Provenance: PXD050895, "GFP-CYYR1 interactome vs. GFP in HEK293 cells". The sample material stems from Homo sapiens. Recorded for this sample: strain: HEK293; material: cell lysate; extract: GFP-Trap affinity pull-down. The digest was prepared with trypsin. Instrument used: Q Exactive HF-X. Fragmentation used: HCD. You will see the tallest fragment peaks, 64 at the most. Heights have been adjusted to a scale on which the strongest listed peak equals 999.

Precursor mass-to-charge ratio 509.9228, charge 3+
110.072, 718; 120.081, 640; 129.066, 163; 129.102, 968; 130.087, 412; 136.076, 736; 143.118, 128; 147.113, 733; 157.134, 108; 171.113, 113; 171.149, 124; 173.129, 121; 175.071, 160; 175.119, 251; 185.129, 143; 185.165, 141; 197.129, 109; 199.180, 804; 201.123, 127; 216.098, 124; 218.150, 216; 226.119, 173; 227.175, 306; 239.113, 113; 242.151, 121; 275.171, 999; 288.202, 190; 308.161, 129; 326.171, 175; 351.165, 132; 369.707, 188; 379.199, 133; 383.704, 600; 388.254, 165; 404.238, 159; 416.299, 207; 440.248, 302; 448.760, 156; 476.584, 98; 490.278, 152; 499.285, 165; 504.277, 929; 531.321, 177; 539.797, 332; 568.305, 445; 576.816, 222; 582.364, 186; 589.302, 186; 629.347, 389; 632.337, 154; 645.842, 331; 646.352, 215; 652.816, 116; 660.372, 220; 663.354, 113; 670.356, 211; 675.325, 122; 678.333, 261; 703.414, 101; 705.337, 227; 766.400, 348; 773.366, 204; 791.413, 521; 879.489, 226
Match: DSFRQAYEDLRK - 0.99
PTMs: none
Formula: C66H102N20O22
Backbone bonds with an ion: 6 of 11
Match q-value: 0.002
From protein: Structural maintenance of chromosomes protein 4 (SMC4, Q9NTJ3)
Residues: 1118-1129
Residues whose order the peaks leave open: D1-S2, F3-A6, L10-R11
Interpreted peaks: 147.113: y1; 416.299: y3; 531.321: y4; 660.372: y5; 663.354: y10^2; 705.337: b6; 129.102: y1-H2O; 130.087: y1-NH3; 175.071: a2; 120.081: F immonium; 136.076: Y immonium